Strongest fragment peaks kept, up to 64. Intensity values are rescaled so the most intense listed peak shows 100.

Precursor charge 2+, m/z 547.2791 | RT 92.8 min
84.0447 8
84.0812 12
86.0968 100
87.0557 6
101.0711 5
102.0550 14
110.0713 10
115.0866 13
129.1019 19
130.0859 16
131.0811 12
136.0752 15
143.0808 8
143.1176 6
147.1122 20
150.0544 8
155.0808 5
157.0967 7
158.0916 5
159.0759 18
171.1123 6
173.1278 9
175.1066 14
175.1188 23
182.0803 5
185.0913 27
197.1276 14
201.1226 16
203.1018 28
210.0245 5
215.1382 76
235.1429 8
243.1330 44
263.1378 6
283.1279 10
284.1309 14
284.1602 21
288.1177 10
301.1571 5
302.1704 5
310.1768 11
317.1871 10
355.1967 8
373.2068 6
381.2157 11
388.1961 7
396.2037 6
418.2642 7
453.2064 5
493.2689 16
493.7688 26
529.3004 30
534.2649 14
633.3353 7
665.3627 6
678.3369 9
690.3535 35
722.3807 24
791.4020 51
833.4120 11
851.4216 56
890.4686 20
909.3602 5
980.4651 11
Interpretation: LEEGGNLAYK - 0.70 / IEEGGNLAYK - 0.25
Leucine and isoleucine cannot be told apart here.
Observed mass: 1092.544 Da
Peak annotations under the best match: 84.04 imm(E-H2O) | 84.08 imm(K-NH3) | 86.10 imm(L/I) | 87.06 imm(N) | 102.06 imm(E) | 129.10 y1-H2O | 130.09 y1-NH3 | 136.08 imm(Y) | 147.11 y1 | 215.14 a2 | 243.13 b2 | 310.18 y2 | 381.22 y3 | 665.36 y6 | 722.38 y7 | 833.41 y8-H2O | 851.42 y8 | 980.47 y9

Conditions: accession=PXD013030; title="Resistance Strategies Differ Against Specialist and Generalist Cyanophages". Proteins were proteolysed with trypsin. Precursors were fragmented using HCD; instrument: Q Exactive.